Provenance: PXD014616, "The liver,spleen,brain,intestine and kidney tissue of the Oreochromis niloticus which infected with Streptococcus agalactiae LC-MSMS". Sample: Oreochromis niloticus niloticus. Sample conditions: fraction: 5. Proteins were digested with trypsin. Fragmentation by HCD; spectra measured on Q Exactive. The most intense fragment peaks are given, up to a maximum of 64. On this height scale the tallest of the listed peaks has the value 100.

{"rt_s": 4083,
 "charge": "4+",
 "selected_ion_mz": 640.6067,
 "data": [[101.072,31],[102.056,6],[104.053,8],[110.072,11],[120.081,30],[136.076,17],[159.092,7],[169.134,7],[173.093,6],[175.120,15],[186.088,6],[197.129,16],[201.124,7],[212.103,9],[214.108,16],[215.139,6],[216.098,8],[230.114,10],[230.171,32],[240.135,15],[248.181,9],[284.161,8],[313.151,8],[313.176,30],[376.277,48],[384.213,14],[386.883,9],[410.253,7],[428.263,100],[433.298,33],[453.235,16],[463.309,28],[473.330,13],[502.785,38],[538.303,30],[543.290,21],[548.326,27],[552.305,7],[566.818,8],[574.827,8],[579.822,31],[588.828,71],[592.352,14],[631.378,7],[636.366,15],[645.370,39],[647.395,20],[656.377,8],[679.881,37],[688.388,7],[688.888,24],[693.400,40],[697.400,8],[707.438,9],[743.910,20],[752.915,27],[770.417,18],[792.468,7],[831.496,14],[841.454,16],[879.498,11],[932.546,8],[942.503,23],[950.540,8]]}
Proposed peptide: [TMT6plex]-K[TMT6plex]AC[Carbamidomethyl]ADATLSQITANIDPVGR
Conf.: 99%
Chemical formula: C103[13C]8H189N29[15N]2O35S
Theoretical neutral mass: 2558.3892 Da
Mass error: +3.3 ppm
Intensity explained: 55%
Backbone bonds with an ion: 13 of 19
Order not shown by the fragments: K1-D5, P17-G19
Peaks accounted for: immonium Q = 101.07 | internal PV-CO = 169.13 | internal AT = 173.09 | y1 = 175.12 | internal AN = 186.09 | internal PV = 197.13 | internal LS = 201.12 | internal TL = 215.14 | internal SQ = 216.10 | whole tag = 230.17 | y4-H2O = 410.25 | y4 = 428.26 | b5 2+ = 502.79 | b6 2+ = 538.30 | y5 = 543.29 | b7-H2O 2+ = 579.82 | b7 2+ = 588.83 | b8-H2O 2+ = 636.37 | b8 2+ = 645.37 | y6 = 656.38 | b9-H2O 2+ = 679.88 | b9 2+ = 688.89 | b10-H2O 2+ = 743.91 | b10 2+ = 752.92 | y7 = 770.42 | y8 = 841.45 | y9 = 942.50